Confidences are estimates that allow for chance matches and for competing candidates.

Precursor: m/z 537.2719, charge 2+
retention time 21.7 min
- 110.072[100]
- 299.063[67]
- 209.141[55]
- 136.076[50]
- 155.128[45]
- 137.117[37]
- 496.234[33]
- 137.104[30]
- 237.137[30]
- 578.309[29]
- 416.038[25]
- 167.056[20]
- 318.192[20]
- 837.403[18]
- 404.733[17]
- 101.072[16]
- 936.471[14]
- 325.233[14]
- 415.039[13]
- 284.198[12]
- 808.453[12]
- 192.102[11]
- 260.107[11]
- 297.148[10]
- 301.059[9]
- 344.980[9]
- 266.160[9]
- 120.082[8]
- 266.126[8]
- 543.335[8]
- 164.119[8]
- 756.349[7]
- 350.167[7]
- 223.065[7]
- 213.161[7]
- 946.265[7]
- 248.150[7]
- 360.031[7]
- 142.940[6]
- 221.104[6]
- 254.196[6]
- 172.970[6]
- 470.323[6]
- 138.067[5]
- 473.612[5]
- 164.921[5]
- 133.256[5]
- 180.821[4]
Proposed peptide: HVMQPYYK[Label:13C(6)15N(2)]
Chance of being right: 99%
Formula: C44[13C]6H72N10[15N]2O12S; Calculated mass: 1072.5255 Da; Intensity explained: 57%; From protein: DNA-dependent protein kinase catalytic subunit (PRKDC, P78527); Protein positions: 783-790; Neutral mass: 1072.529 Da
Fragment matches: immonium Q (101.072) | immonium H (110.072) | immonium Y (136.076) | y1-18 (137.117) | y1 (155.128) | a2 (209.141) | b2 (237.137) | internal MQ (260.107) | b5^2+ (297.148) | y2 (318.192) | b3-18 (350.167) | b4 (496.234) | y4 (578.309) | b6 (756.349) | y6 (837.403) | y7 (936.471)

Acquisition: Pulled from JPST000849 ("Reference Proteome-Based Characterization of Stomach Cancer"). The sample material stems from Homo sapiens. Experimental condition: strain: SNU-16; material: cells; health: stomach cancer; fraction: fraction 6. Enzyme: trypsin. Instrument: Q Exactive (fragmentation by HCD).